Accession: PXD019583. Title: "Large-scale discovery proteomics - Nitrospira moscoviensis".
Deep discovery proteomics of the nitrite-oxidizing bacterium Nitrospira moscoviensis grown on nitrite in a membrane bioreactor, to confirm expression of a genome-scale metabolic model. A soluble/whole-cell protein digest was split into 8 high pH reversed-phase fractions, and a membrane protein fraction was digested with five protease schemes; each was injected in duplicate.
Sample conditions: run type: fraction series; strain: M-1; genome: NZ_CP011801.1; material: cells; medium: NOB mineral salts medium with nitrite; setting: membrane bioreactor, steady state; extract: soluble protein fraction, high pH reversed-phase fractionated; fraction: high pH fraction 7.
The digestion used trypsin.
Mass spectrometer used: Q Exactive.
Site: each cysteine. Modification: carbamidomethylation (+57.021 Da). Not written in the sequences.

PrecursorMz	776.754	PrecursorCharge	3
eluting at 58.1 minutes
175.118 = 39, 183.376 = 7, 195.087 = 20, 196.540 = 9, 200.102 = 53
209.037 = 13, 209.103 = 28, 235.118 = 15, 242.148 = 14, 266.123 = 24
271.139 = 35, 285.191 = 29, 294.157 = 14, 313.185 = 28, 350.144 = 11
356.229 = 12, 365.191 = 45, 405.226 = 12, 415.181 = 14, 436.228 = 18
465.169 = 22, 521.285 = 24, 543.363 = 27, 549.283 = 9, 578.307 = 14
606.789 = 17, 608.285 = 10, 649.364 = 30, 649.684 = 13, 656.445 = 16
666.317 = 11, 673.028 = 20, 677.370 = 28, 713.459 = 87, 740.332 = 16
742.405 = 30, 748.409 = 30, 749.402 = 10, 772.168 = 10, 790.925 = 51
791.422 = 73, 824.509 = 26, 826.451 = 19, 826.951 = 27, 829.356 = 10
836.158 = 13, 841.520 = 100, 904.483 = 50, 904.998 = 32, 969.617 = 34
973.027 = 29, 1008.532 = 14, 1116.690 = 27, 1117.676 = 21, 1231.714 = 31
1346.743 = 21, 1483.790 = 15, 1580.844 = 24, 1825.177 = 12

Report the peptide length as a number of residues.
It has 23 residues.

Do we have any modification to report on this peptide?
No.

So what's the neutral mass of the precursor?
2327.240 Da. Working: subtract the proton mass 1.00728 from the m/z, then multiply by 3.

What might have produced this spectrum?
AGAIAHGVAPHDDFKQGLALALR [very strong, 99%]

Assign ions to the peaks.
841.520  y8
713.459  y7
791.422  y14++ iso1
200.102  b3
790.925  y14++
904.483  y17++
365.191  internal AHGV
175.118  y1
969.617  y9
1231.714  y11
742.405  y13++
748.409  b9
285.191  a4
973.027  y18++
313.185  b4
209.103  internal AH
677.370  b8
543.363  y5
826.951  y15++ iso1
1116.690  y10
824.509  y8-NH3
1580.844  y14
266.123  internal AHG
521.285  b6
465.169  internal PHDD
1346.743  y12
195.087  internal HG
826.451  y15++
606.789  b13++
740.332  internal PHDDFK
656.445  y6
235.118  internal PH
1483.790  y13
294.157  internal HGV
1008.532  y19++
578.307  b7
242.148  internal GAI
405.226  internal VAPH
350.144  internal PHD
549.283  b12++

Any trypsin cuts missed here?
Number missed: 1, directly after K15.

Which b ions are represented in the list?
b3, b4, b6, b7, b8, b9, b12 and b13.

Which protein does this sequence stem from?
Appr-1-p processing enzyme family protein (NITMOv2_0033, A0A0K2G7B8), residues 14 to 36.